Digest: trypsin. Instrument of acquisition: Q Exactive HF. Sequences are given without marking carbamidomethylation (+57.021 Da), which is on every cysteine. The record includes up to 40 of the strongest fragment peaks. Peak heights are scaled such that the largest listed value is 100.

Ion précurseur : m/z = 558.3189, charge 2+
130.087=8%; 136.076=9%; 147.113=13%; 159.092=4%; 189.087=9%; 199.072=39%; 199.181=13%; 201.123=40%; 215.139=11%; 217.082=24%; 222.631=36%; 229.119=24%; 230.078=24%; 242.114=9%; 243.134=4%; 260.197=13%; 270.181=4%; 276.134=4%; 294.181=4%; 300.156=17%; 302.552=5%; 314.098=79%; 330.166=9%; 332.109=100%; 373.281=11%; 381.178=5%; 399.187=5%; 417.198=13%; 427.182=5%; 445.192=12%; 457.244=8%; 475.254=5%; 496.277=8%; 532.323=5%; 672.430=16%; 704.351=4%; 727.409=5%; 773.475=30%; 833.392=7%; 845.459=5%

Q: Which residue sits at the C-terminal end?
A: The residue is lysine (K).

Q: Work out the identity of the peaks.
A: y1 +K = 147.113, y2 +L = 260.197, y3 +L = 373.281, y6 +LGE = 672.430, y7 +T = 773.475, b3 +GGD = 230.078, y1-NH3 = 130.087

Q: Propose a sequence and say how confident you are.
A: GGDLTLGELLK 99%

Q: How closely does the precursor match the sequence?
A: -0.1 ppm, based on a calculated m/z of 558.3190.

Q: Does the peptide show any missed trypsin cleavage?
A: Zero missed sites.